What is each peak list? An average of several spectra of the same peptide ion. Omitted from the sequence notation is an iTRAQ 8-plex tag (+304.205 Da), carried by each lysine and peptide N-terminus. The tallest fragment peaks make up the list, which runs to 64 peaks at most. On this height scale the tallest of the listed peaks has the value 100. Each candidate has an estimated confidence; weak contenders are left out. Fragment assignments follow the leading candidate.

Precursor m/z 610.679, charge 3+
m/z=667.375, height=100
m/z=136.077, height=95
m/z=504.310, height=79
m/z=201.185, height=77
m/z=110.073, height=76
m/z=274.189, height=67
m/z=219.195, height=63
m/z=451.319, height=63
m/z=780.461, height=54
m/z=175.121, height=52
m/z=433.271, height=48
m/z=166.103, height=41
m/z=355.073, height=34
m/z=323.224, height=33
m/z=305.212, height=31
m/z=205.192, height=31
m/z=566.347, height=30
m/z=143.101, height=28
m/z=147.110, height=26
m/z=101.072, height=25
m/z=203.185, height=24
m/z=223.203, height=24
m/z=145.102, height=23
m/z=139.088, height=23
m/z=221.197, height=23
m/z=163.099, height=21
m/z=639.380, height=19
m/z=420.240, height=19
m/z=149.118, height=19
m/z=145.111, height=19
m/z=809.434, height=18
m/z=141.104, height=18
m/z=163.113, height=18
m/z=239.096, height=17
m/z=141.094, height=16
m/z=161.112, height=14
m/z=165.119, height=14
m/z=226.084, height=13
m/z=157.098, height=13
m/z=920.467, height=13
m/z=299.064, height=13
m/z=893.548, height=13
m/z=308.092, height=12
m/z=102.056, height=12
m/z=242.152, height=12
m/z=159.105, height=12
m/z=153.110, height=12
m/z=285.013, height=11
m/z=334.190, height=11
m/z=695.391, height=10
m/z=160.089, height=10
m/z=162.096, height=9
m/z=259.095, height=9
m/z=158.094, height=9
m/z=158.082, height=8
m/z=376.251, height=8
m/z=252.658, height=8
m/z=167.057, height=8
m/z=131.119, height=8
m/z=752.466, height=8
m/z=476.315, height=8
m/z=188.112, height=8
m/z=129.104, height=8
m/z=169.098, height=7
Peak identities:
m/z 667.375: b3
m/z 136.077: Imm-Y
m/z 504.310: b2
m/z 451.319: y1
m/z 780.461: b4
m/z 433.271: b1
m/z 305.212: intact tag
m/z 566.347: y2
m/z 101.072: Imm-Q
m/z 639.380: a3
m/z 809.434: y4
m/z 920.467: y5-NH3
m/z 893.548: b5
m/z 102.056: Imm-E
m/z 695.391: y3
m/z 752.466: a4
m/z 476.315: a2
Proposed peptide: QAYILQNEDK, 99%
PTMs: only the fixed ones; Monoisotopic mass: 1829.0144 Da; Matched intensity: 38%; Bonds covered: 9 of 9; Source protein: Aerobic glycerol-3-phosphate dehydrogenase (glpD, P13035); Position in protein: 244-253; Organism: Escherichia coli

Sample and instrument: Material from Escherichia coli was analysed. Peptides were fragmented with HCD.